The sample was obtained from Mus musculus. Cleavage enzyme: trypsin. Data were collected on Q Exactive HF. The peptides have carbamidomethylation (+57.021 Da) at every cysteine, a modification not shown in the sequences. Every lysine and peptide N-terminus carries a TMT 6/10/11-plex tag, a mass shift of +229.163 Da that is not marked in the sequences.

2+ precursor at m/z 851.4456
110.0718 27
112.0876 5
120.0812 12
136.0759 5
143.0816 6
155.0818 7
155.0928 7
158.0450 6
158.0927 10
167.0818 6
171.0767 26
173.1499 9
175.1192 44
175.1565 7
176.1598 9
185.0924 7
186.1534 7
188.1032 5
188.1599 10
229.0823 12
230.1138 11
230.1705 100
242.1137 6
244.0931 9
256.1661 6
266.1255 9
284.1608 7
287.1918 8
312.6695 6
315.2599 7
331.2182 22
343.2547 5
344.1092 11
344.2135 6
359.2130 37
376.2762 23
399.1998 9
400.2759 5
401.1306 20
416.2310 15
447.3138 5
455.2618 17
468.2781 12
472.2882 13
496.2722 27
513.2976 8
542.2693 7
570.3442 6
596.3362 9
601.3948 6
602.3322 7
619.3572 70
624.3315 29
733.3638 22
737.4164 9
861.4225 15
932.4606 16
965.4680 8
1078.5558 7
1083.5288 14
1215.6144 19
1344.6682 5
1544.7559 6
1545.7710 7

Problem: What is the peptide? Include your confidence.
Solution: EHQISSGDFPSLR, probability 99%

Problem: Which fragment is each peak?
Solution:
| m/z | ion |
|---|---|
| 230.1705 | tag ion |
| 619.3572 | y5 |
| 175.1192 | y1 |
| 359.2130 | b1 |
| 624.3315 | b3 |
| 110.0718 | imm. H |
| 496.2722 | b2 |
| 331.2182 | a1 |
| 455.2618 | y4-NH3 |
| 1083.5288 | b8 |
| 472.2882 | y4 |
| 468.2781 | a2 |
| 120.0812 | imm. F |
| 158.0927 | y1-NH3 |
| 737.4164 | b4 |
| 596.3362 | a3 |
| 266.1255 | int. HQ |
| 965.4680 | y9 |
| 1078.5558 | y10 |
| 185.0924 | int. PS |
| 542.2693 | b8²⁺ |
| 602.3322 | y5-NH3 |
| 167.0818 | int. PS-H2O |
| 112.0876 | imm. R-NH3 |